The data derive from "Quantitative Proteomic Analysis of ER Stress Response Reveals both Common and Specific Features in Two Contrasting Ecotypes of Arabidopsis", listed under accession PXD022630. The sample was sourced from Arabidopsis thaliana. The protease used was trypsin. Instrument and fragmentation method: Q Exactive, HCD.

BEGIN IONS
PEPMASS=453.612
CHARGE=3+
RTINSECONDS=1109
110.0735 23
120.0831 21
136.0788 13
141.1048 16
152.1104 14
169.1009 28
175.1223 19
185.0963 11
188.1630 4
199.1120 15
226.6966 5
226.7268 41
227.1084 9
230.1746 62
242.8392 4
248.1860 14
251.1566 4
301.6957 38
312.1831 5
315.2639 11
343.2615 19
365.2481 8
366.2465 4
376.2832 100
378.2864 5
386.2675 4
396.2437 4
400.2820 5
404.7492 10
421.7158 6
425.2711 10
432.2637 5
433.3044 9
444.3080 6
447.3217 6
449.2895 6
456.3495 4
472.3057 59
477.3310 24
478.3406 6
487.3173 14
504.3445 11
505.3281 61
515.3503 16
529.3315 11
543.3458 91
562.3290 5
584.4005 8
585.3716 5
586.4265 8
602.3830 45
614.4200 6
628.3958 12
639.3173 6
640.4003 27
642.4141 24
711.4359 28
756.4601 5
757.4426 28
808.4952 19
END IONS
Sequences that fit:
1) (tmt)-IEAVDPEK(tmt)	confident, 99%
Mods: a TMT 6/10/11-plex tag on the N-terminus and a TMT 6/10/11-plex tag on K8; Elemental formula: C55[13C]8H105N11[15N]2O19; Calculated mass: 1357.7859 Da; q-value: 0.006
Peak assignments: 199.11 is int PE-CO, 227.11 is int PE, 230.17 is intact tag, 301.70 is y3 2+, 315.26 is a1, 343.26 is b1, 376.28 is y1, 444.31 is a2, 472.31 is b2, 487.32 is y2-H2O, 505.33 is y2, 515.35 is a3, 543.35 is b3, 602.38 is y3, 614.42 is a4, 642.41 is b4, 757.44 is b5